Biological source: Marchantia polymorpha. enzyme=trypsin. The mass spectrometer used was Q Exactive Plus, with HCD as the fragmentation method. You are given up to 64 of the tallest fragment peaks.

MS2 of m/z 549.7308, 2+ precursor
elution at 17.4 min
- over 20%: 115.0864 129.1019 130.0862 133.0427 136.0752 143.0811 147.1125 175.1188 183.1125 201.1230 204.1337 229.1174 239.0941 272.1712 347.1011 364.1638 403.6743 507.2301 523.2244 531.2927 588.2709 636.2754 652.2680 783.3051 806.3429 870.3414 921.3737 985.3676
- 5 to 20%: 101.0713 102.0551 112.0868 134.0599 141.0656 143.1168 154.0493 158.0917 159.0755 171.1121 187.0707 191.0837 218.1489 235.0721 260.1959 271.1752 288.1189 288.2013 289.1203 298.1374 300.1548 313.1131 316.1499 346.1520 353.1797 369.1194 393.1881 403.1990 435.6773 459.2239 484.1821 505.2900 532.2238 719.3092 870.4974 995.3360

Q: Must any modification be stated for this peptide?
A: Yes. Present: oxidation on M4.

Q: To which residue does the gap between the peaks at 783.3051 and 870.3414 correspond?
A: The observed gap, 87.0363, agrees with the residue mass of serine (S), 87.0320.

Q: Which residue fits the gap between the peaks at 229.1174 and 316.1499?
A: The match is serine (S): gap 87.0325, residue mass 87.0320.

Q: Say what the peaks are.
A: 175.1188 -> y1, 393.1881 -> y3, 507.2301 -> y4, 636.2754 -> y5, 783.3051 -> y6, 870.3414 -> y7, 435.6773 -> y7^2+, 985.3676 -> y8, 229.1174 -> b2, 316.1499 -> b3, 158.0917 -> y1-NH3, 719.3092 -> y6-CH4SO, 806.3429 -> y7-CH4SO, 403.6743 -> y7-CH4SO^2+, 921.3737 -> y8-CH4SO, 484.1821 -> y8-H2O^2+, 298.1374 -> b3-H2O, 201.1230 -> a2, 102.0551 -> imm(E), 112.0868 -> imm(R-NH3)

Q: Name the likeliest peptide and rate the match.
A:
- LDSM[Oxidation]ENSMR: 95%

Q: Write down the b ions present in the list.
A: b2 and b3.

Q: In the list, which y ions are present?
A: y1, y3, y4, y5, y6, y7 and y8.